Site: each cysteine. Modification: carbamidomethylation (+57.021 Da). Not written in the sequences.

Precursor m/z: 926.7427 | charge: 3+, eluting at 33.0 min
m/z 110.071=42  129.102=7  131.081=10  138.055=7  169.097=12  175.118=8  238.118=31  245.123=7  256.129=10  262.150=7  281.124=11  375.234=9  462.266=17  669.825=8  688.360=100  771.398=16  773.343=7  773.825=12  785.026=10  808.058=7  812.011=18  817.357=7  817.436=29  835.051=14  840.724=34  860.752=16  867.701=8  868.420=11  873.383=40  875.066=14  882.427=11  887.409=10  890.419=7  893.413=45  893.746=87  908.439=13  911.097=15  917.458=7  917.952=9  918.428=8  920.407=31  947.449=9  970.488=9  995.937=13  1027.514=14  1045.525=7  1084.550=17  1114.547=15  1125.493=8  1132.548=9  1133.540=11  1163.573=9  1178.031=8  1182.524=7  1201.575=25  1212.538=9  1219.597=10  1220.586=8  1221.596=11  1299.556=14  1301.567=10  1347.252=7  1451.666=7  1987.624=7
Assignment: SAPAS(ph)PNHAGVLSAHSSGAQT(ph)PESLSR selected as M+2, moderate, 80%; or SAPASPNHAGVLS(ph)AHSSGAQT(ph)PESLSR selected as M+2, very low, 10%; or S(ph)APASPNHAGVLSAHSSGAQT(ph)PESLSR selected as M+2, very low, 5%
Taxon: Homo sapiens
Ions assigned for the first candidate: 175.118 [y1] | 262.150 [y2] | 375.234 [y3] | 462.266 [y4] | 688.360 [y6] | 1125.493 [y10] | 1299.556 [y12] | 873.383 [y25 3+] | 256.129 [b3] | 1182.524 [b12] | 245.123 [y2-NH3] | 771.398 [y7-H3PO4] | 970.488 [y9-H3PO4] | 1027.514 [y10-H3PO4] | 1114.547 [y11-H3PO4] | 1201.575 [y12-H3PO4] | 669.825 [y13-H3PO4 2+] | 238.118 [b3-H2O] | 1084.550 [b12-H3PO4] | 817.357 [b17-H2O 2+] | 995.937 [b21-H3PO4 2+] | 131.081 [a2] | 893.413 [prec-H3PO4 3+] | 169.097 [int. AP] | 110.071 [imm. H] | 893.746 [prec-H3PO4 3+ M+1]

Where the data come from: The sample was prepared from Homo sapiens. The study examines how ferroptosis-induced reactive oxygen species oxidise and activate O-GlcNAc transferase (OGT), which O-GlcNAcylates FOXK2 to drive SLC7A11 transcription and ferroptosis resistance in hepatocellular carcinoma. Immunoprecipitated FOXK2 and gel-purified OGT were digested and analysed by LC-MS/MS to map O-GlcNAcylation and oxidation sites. Protein cleavage by trypsin. Setup: Orbitrap Fusion Lumos, HCD.